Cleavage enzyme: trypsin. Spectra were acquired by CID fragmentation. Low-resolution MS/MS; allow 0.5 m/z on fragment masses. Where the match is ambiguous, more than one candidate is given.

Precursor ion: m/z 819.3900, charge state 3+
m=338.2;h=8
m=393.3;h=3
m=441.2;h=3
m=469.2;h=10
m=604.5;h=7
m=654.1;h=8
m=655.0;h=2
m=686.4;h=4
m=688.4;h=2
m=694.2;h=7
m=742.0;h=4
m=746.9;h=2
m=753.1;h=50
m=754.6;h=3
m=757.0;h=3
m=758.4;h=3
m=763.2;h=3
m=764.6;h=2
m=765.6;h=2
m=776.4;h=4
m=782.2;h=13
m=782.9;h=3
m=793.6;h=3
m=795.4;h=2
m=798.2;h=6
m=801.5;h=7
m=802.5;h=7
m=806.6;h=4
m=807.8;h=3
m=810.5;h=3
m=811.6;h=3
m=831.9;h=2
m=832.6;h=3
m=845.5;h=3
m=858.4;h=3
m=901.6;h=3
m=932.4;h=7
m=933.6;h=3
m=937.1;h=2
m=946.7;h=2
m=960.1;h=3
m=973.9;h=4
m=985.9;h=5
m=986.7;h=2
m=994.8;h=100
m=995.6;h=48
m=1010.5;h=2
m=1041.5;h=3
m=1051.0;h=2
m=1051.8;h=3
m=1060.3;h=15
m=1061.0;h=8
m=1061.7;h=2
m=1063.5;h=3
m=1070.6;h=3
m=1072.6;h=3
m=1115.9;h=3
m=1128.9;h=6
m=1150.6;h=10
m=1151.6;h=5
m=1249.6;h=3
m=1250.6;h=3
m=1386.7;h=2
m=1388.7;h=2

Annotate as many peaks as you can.
b3+ (338.2); b4+ (469.2); b10++ (604.5); y6+ (686.4); y19+++ (753.1); b7-H2O+ (776.4); y20+++ (782.2); y7+ (801.5); y14++ (831.9); y8+ (932.4); y8+ isotope (933.6); y17++ (994.8); y18++ (1060.3); y9+ (1063.5); b9+ (1070.6); y10+ (1150.6); y10+ isotope (1151.6); y11+ (1249.6); y12+ (1386.7)

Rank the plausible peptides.
  ISHMPIDYIHVSMMDTHATTR (prob. 0.99)

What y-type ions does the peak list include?
y6, y7, y8, y9, y10, y11, y12, y14, y17, y18, y19 and y20.

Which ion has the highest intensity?
m/z 994.8 is labelled y17++, which refers to the last 17 residues (PIDYIHVSMMDTHATTR), charge 2+.

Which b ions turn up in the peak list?
b3, b4, b9 and b10.